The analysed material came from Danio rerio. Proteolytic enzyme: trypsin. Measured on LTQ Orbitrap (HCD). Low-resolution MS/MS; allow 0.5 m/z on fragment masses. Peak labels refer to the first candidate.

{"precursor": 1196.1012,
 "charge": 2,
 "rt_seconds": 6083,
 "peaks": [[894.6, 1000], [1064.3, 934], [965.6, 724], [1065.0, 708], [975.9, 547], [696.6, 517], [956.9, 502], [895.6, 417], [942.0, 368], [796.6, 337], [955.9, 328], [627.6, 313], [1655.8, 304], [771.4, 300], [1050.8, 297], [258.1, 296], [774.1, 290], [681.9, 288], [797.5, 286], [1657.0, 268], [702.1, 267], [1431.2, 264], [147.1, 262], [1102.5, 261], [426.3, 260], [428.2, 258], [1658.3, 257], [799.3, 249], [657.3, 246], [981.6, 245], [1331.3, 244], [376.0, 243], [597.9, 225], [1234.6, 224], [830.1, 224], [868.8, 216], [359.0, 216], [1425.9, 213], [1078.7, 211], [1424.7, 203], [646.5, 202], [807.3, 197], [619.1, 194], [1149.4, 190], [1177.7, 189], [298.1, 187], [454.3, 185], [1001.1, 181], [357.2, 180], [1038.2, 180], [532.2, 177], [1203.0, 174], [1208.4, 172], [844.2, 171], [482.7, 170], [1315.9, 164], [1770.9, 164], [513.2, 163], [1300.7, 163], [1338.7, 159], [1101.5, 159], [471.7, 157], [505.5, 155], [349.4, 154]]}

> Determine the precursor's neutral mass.
M = (m/z − 1.00728) × 2 = 2390.188 Da.

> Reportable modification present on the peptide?
Yes, carbamidomethylation on C4 and carbamidomethylation on C11.

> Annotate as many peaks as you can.
147.1 y1; 357.2 y3; 696.6 y6; 894.6 y8; 895.6 y8 isotope; 965.6 y9; 1064.3 y20 2+; 1078.7 y10; 1177.7 y11; 1424.7 y13; 1425.9 y13 isotope; 1655.8 y16; 1657.0 y16 isotope

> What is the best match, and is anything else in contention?
TYPC[+57.0215]TISGSSC[+57.0215]VLAPTPELPLK
ID confidence: 99%